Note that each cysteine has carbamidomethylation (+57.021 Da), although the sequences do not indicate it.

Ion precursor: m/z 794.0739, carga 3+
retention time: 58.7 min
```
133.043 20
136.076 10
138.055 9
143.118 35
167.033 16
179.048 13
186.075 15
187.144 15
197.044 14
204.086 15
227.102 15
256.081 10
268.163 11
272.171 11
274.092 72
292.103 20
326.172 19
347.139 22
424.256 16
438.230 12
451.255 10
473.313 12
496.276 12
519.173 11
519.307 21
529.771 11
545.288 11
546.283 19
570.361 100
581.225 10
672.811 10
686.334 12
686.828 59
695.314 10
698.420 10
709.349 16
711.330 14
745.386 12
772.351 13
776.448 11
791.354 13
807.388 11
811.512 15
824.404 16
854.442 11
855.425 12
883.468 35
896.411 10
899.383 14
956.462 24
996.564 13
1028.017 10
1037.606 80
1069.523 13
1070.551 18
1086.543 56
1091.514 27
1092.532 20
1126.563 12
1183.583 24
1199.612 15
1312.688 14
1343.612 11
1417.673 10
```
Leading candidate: KFTTM(+15.99)MVTLNCPELQPPTKK
Confidence: 50%
Not ruled out: KFTTMM(+15.99)VTLNCPELQPPTKK, probability 50%
Source protein: Gremlin-1 (Grem1, O70326); Location: 148-167; Taxon: Mus musculus
Annotation (top candidate):
m/z 570.361: y5
m/z 1037.606: y9
m/z 1183.583: b10
m/z 956.462: b8
m/z 519.307: y9²⁺
m/z 133.043: immonium C(cam)
m/z 424.256: int(PPTK)
m/z 811.512: y7
m/z 1069.523: b9
m/z 473.313: y4
m/z 1126.563: y19²⁺
m/z 855.425: b7
m/z 1343.612: b11
m/z 698.420: y6

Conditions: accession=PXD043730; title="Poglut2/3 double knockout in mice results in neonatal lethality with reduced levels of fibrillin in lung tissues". Species: Mus musculus. enzyme=trypsin. Instrument: Q Exactive, HCD.